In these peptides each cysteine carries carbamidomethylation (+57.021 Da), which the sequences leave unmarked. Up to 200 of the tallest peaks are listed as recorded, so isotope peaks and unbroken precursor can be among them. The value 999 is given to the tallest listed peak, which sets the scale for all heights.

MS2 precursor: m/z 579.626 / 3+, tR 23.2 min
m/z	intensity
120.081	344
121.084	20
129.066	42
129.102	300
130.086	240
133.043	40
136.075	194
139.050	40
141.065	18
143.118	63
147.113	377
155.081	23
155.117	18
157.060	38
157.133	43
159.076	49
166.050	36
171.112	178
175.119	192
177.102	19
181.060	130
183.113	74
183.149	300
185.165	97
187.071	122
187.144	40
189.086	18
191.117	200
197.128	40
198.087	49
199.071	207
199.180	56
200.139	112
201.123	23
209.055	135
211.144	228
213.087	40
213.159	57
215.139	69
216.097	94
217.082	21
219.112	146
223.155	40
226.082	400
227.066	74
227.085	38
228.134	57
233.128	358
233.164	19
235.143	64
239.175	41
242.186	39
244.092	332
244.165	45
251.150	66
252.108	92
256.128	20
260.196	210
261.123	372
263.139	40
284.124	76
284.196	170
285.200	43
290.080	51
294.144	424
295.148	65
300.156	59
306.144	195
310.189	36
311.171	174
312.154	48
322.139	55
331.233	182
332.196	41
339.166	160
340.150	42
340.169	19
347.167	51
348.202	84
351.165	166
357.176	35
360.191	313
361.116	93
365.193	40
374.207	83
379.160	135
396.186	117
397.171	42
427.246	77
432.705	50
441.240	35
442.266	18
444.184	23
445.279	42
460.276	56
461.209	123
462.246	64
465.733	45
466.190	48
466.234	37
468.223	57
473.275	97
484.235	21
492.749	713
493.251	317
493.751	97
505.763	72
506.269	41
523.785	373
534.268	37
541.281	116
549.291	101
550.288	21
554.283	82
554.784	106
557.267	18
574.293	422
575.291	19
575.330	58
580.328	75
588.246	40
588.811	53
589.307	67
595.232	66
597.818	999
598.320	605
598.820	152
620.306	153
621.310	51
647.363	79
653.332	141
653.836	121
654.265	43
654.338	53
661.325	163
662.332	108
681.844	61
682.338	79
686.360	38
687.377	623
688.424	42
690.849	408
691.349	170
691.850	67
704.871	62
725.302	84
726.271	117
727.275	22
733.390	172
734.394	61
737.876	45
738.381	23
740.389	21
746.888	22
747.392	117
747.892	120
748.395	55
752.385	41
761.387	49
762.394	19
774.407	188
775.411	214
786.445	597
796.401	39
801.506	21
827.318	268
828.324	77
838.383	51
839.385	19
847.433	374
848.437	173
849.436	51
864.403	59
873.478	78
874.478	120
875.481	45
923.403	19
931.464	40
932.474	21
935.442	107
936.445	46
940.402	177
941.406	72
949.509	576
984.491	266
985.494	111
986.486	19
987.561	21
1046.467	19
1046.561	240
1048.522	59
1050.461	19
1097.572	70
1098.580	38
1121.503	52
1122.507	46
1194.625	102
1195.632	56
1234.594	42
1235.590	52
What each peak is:
147.113  y1
260.196  y2
331.233  y3
460.276  y4
620.306  y5
733.390  y6
847.433  y7
984.491  y8
492.749  y8++
1097.572  y9
549.291  y9++
1194.625  y10
597.818  y10++
690.849  y12++
747.392  y13++
244.092  b2
357.176  b3
129.102  y1-H2O
130.086  y1-NH3
242.186  y2-H2O
442.266  y4-H2O
484.235  y8-NH3++
588.811  y10-H2O++
589.307  y10-NH3++
653.332  y11-H2O++
681.844  y12-H2O++
682.338  y12-NH3++
226.082  b2-H2O
227.066  b2-NH3
339.166  b3-H2O
340.150  b3-NH3
396.186  b4-H2O
397.171  b4-NH3
216.097  a2
284.124  internal GEP
300.156  internal LGE
348.202  internal PLH
361.116  internal CEA
365.193  internal LHN
462.246  internal PLHN
575.330  internal PLHNI
133.043  imm C(cam)
227.085  b2-H2O 13C
340.169  b3-H2O 13C
493.251  y8++ 13C
493.751  y8++ 13C2
598.320  y10++ 13C
598.820  y10++ 13C2
621.310  y5 13C
653.836  y11-H2O++ 13C
654.338  y11-H2O++ 13C2
691.349  y12++ 13C
691.850  y12++ 13C2
734.394  y6 13C
747.892  y13++ 13C
748.395  y13++ 13C2
848.437  y7 13C
849.436  y7 13C2
985.494  y8 13C
1098.580  y9 13C
1195.632  y10 13C
Proposed sequence: ENLGEPLHNICEALK
Assignment confidence: near certain, 99%
Other contenders: none close
Modified residues: only the fixed ones | Calculated mass: 1735.8563 Da | Bond coverage: 12 of 14 | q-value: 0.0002 | Protein: UDP-N-acetylglucosamine 2-epimerase (non-hydrolyzing) (Cthe_2601, A3DIM2) | Organism: Acetivibrio thermocellus | Residues whose order the peaks leave open: E1-N2, G4-E5

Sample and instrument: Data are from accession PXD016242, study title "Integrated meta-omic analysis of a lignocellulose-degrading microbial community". The sample: organism: SEM1b microbial consortium (Ruminiclostridium thermocellum, Coprothermobacter proteolyticus, Methanothermobacter thermautotrophicus and others); material: cells from culture; medium: spruce cellulose medium; time: 18 h. The digestion used trypsin. Acquisition: HCD on Q Exactive.